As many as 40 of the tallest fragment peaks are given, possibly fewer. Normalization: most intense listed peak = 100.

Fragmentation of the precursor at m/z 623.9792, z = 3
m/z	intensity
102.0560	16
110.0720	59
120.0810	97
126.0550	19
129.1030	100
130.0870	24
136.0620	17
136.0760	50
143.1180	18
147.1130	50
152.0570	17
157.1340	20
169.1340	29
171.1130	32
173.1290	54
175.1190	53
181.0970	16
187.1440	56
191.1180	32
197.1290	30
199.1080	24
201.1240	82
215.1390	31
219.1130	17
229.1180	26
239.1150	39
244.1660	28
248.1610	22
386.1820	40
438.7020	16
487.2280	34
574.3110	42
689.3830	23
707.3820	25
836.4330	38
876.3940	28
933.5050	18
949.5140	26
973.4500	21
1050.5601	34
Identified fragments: y1-H2O at 129.1030 | immonium F at 120.0810 | immonium H at 110.0720 | y1 at 147.1130 | b3 at 386.1820 | b2 at 239.1150 | y9++ at 487.2280 | y8 at 876.3940 | y1-NH3 at 130.0870 | y9 at 973.4500 | y8++ at 438.7020 | immonium E at 102.0560
Interpretation: THFISLTPPPSVSDEDK
Chance of being right: 0.90
Calculated mass: 1868.9156 Da | Residues the ladder does not order: T1-H2, I4-P8, P10-D16

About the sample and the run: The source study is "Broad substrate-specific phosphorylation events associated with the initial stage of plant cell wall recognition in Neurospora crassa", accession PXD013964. The specimen is from Neurospora crassa. Protease: trypsin. The measurements were made on Q Exactive.